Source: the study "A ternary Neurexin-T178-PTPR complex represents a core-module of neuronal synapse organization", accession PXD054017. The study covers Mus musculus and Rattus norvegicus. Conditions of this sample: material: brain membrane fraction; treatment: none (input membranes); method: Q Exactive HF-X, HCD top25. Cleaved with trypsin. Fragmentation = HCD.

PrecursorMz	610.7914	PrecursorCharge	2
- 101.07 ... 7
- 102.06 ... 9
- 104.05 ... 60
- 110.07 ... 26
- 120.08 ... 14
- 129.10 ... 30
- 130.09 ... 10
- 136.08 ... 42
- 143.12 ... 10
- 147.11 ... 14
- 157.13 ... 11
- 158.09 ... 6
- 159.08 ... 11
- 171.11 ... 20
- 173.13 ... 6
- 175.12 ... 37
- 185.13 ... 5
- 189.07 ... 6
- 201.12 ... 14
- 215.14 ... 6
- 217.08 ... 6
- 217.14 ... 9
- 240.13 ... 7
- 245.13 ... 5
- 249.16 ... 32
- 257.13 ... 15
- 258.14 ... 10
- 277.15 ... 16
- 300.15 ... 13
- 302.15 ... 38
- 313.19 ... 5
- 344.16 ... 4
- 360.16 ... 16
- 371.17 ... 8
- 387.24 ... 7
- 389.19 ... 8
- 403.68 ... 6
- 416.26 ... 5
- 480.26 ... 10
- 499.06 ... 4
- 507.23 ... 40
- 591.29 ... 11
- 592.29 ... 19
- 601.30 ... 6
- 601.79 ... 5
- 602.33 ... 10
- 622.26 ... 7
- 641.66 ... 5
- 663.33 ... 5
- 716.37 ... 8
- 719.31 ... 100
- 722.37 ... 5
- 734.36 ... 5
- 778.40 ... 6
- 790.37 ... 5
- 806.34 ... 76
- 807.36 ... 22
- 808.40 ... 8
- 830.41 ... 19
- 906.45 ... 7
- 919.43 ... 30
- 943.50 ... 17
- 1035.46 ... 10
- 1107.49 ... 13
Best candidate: LGMLSPDGTC[+71.0371]R [0.70]
Fragment assignments: 175.12 is y1, 507.23 is y4, 622.26 is y5, 719.31 is y6, 360.16 is y6++, 806.34 is y7, 403.68 is y7++, 919.43 is y8, 1107.49 is y10, 171.11 is b2, 302.15 is b3, 158.09 is y1-NH3, 143.12 is a2, 601.79 is parent-H2O++, 159.08 is int(GT), 173.13 is int(LS-CO), 189.07 is int(GM), 201.12 is int(LS), 217.14 is int(ML-CO), 245.13 is int(ML), 389.19 is int(GMLS), 104.05 is imm(M)